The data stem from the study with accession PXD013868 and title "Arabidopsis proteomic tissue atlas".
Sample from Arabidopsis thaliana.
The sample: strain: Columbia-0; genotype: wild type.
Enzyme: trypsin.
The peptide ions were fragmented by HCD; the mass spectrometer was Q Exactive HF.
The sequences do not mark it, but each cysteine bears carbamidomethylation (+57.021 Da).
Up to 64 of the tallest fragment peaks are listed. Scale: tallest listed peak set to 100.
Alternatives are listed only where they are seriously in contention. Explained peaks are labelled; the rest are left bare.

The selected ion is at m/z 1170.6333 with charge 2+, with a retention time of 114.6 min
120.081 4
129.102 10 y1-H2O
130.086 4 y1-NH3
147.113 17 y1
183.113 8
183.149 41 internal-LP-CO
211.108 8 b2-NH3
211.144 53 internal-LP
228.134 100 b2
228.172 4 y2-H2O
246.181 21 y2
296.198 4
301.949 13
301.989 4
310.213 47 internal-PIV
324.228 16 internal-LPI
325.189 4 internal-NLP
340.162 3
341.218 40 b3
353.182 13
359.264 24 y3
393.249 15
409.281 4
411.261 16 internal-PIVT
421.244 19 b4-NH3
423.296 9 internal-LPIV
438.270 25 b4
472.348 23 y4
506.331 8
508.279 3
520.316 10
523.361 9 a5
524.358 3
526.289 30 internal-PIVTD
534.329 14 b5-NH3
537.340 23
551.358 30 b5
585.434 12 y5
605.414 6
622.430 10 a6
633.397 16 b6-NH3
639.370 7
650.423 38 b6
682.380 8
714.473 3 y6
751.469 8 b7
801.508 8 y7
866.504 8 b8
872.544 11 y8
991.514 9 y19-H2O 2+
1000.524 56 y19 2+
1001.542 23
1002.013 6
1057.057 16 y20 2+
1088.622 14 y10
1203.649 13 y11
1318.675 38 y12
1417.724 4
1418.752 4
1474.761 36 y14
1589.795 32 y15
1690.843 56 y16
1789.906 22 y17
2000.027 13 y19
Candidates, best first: {"LNLPIVTDGVDDSEASEILLVK": 0.99}
Calculated monoisotopic mass: 2339.2472 Da
Matched intensity: 85%
Bond coverage: 18 of 21
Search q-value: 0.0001
Species: Arabidopsis thaliana